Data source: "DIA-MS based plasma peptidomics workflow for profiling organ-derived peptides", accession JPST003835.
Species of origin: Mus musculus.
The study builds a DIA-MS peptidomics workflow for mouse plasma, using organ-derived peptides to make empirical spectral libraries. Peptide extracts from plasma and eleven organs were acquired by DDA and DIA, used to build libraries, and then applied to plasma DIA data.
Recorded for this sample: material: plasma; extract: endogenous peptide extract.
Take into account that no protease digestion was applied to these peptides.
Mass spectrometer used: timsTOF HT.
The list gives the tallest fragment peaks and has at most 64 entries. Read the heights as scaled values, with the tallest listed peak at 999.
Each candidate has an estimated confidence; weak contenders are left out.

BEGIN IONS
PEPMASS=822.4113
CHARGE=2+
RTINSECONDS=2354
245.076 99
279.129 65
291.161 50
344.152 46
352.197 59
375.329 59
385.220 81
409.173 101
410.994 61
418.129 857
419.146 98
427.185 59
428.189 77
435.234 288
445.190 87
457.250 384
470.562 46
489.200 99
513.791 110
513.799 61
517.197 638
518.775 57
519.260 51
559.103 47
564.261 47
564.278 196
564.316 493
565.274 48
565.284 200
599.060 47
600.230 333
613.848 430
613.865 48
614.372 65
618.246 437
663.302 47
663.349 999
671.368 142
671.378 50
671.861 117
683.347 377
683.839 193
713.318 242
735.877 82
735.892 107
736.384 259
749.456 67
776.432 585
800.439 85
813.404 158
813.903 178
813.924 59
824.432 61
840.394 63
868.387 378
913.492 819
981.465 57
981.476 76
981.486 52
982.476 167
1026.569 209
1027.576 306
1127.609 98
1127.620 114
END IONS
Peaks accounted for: 663.349 (y(5)); 418.129 (b(3)); 913.492 (y(7)); 517.197 (b(4)); 776.432 (y(6)); 564.316 (y(9) 2+); 618.246 (b(5)); 613.848 (y(10) 2+); 457.250 (y(7) 2+); 868.387 (b(7)); 683.347 (b(11) 2+); 600.230 (b(5)-H2O); 435.234 (y(3)); 713.318 (b(6)-H2O); 1026.569 (y(8)); 564.278 (y(4)); 813.903 (p-NH3 2+); 813.404 (p-H2O 2+); 671.368 (y(11) 2+); 1127.620 (y(9)); 513.791 (y(8) 2+); 245.076 (int. ED); 489.200 (a(4)); 445.190 (int. EDVT); 735.877 (y(12) 2+); 385.220 (int. VER); 981.476 (b(8)); 840.394 (a(7)); 352.197 (int. TLH)
Top hit: [Acetyl]-MEDVTLHIVERPY
Estimated confidence: 0.99
Competing matches: n/a
Modifications: acetylation on the N-terminus
Calculated monoisotopic mass: 1642.8025 Da
Share of listed intensity explained: 75%
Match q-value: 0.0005
Protein's organism: Mus musculus
Neutral mass: 1642.808 Da